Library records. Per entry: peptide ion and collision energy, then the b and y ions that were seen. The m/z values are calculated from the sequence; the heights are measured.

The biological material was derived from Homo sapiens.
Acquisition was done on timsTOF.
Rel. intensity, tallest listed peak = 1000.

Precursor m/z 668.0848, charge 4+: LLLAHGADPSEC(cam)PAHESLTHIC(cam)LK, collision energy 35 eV
[227.1754,853] <b2>
[420.2275,674] <y3>
[533.3116,389] <y4>
[550.7921,684] <y9(2+)>
[670.3705,137] <y5>
[676.4141,221] <b7>
[703.3665,400] <y12(2+)>
[771.4182,432] <y6>
[783.3818,853] <y13(2+)>
[791.4410,432] <b8>
[847.9031,779] <y14(2+)>
[884.5023,663] <y7>
[888.4938,589] <b9>
[891.4191,884] <y15(2+)>
[939.9455,453] <y16(2+)>
[975.5258,105] <b10>
[997.4589,842] <y17(2+)>
[1000.4807,558] <b19(2+)>
[1032.9775,1000] <y18(2+)>
[1100.5769,474] <y9>
[1104.5684,116] <b11>

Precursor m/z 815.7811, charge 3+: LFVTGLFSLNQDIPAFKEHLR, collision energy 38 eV
[360.2282,229] <b3>
[631.3813,290] <b6>
[734.3888,260] <y12(2+)>
[790.9308,458] <y13(2+)>
[834.4468,557] <y14(2+)>
[964.5231,435] <y16(2+)>
[993.0338,565] <y17(2+)>
[997.5578,550] <y8>
[1110.6418,1000] <y9>
[1225.6688,664] <y10>

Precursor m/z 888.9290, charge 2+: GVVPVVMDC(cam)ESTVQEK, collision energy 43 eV
[353.2183,1000] <b4>
[452.2867,269] <b5>
[503.2824,731] <y4>
[820.4047,641] <y7>
[980.4354,436] <y8>
[1095.4623,603] <y9>
[1226.5028,1000] <y10>

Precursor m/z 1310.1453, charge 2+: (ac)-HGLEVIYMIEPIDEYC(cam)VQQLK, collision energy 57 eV
[388.2554,1000] <y3>
[516.3140,634] <y4>
[775.4131,465] <y6>
[938.4764,772] <y7>
[985.4811,188] <b8>
[1067.5190,743] <y8>
[1098.5652,822] <b9>
[1227.6078,832] <b10>
[1392.6827,109] <y11>
[1521.7253,89] <y12>
[1634.8094,664] <y13>

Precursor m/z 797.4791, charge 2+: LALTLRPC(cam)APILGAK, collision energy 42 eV
[218.1499,621] <y2>
[275.1714,879] <y3>
[388.2554,685] <y4>
[399.2602,1000] <b4>
[598.3923,583] <y6>
[668.4454,750] <b6>
[669.4294,713] <y7>
[829.4600,343] <y8>
[925.5288,491] <b8>
[926.5128,519] <y9>
[996.5659,574] <b9>
[1082.6139,352] <y10>
[1093.6187,621] <b10>
[1195.6980,213] <y11>
[1206.7028,389] <b11>
[1376.8082,83] <b13>
[1447.8453,398] <b14>

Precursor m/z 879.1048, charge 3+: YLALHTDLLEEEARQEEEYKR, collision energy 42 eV
[277.1547,496] <b2>
[348.1918,739] <b3>
[461.2758,370] <b4>
[598.3348,403] <b5>
[604.8046,210] <y9(2+)>
[699.3824,487] <b6>
[724.3624,294] <y5>
[733.8472,807] <y11(2+)>
[814.4094,84] <b7>
[854.9105,563] <y13(2+)>
[968.9660,471] <y15(2+)>
[1019.4898,1000] <y16(2+)>
[1020.9973,605] <b17(2+)>
[1088.0193,462] <y17(2+)>
[1144.5613,202] <y18(2+)>
[1180.0798,748] <y19(2+)>

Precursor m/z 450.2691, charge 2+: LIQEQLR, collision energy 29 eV
[288.2030,173] <y2>
[355.2340,180] <b3>
[416.2616,364] <y3>
[545.3042,320] <y4>
[673.3628,1000] <y5>
[725.4192,143] <b6>
[786.4468,325] <y6>

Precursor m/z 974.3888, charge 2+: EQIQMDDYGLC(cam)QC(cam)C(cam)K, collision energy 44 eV
[258.1085,776] <b2>
[371.1925,975] <b3>
[467.1741,1000] <y3>
[499.2511,410] <b4>
[595.2327,267] <y4>
[630.2916,422] <b5>
[745.3185,609] <b6>
[755.2633,267] <y5>
[860.3455,242] <b7>
[868.3474,546] <y6>
[925.3688,366] <y7>
[1023.4088,559] <b8>
[1088.4321,888] <y8>
[1203.4591,460] <y9>
[1318.4861,280] <y10>
[1449.5266,242] <y11>
[1690.6692,224] <y13>

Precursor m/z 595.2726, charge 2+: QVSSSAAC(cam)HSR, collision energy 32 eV
[262.1510,485] <y2>
[399.2099,149] <y3>
[559.2405,425] <y4>
[630.2776,1000] <y5>
[701.3148,410] <y6>
[788.3468,612] <y7>
[875.3788,396] <y8>
[928.3942,112] <b9>
[962.4108,492] <y9>

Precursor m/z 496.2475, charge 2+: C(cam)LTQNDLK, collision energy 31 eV
[260.1969,1000] <y2>
[375.2238,633] <y3>
[489.2667,643] <y4>
[617.2712,816] <b5>
[718.3730,357] <y6>
[831.4570,623] <y7>